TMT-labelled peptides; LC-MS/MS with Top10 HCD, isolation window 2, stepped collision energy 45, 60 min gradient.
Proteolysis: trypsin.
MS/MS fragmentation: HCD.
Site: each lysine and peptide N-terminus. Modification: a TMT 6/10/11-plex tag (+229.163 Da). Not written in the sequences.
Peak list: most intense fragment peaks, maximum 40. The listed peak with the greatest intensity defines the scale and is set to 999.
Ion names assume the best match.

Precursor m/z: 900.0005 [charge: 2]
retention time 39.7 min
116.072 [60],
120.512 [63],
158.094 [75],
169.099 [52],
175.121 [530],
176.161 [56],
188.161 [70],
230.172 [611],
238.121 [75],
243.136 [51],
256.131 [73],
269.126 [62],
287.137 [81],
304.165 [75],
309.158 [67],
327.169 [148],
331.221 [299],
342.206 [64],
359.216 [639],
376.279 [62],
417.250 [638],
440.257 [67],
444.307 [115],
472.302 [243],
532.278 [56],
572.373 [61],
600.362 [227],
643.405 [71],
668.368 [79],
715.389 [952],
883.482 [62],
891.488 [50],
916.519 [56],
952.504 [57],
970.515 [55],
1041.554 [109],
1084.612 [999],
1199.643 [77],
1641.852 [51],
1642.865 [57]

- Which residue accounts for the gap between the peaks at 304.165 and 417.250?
  The match is leucine or isoleucine (L/I): gap 113.085, residue mass 113.084.

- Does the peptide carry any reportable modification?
  No, none to report.

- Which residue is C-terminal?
  R, arginine.

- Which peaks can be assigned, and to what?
  158.094 = y1-NH3; 169.099 = internal PA; 175.121 = y1; 230.172 = tag ion; 238.121 = internal PAS-H2O; 243.136 = internal IE; 256.131 = internal PAS; 287.137 = y2-NH3; 304.165 = y2; 327.169 = internal PASA; 331.221 = a1; 342.206 = internal ILD; 359.216 = b1; 417.250 = y3; 440.257 = internal PASAI; 444.307 = a2; 472.302 = b2; 532.278 = y4; 600.362 = b3; 715.389 = b4; 883.482 = b6; 891.488 = precursor-NH3^2; 916.519 = y8; 952.504 = b7-H2O; 970.515 = b7; 1041.554 = b8; 1084.612 = y10; 1199.643 = y11

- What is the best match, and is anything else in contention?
  1) ELQDPASAILDIER: 0.99

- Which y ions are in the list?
  y1, y2, y3, y4, y8, y10 and y11.

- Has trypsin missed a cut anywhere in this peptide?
  Zero missed sites.

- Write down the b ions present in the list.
  b1, b2, b3, b4, b6, b7 and b8.

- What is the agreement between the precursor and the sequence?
  That is an error of +10.5 ppm, since the calculated m/z is 899.9910.